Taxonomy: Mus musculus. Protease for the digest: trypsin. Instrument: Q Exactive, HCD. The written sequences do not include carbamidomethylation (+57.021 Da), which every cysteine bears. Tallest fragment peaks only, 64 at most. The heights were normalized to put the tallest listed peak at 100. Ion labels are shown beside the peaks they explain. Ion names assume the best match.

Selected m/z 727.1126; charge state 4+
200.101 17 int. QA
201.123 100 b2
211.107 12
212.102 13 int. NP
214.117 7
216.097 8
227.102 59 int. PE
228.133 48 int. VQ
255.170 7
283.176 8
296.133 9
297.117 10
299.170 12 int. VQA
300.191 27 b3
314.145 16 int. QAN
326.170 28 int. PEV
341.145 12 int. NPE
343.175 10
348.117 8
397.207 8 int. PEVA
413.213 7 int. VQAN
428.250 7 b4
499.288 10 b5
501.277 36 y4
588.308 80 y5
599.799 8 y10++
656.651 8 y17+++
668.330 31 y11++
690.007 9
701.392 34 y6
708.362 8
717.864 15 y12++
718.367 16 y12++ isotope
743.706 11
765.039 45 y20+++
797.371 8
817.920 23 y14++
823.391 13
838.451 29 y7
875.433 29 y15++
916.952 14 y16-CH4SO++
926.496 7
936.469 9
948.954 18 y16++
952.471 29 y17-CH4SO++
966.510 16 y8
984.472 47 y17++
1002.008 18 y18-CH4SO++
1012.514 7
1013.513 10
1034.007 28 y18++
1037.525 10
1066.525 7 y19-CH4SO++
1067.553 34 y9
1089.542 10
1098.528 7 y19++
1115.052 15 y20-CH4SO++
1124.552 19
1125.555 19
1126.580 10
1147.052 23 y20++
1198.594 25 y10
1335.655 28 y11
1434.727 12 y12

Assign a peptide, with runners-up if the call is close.
* SLVQANPEVAM(+15.99)DSIVHMTQHISPTQR 0.99

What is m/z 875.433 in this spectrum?
Peak at m/z 875.433, assigned y15++: the last 15 residues (DSIVHMTQHISPTQR), charge 2+.

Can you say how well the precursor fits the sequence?
The calculated m/z is 727.1128, so the error is -0.3 ppm.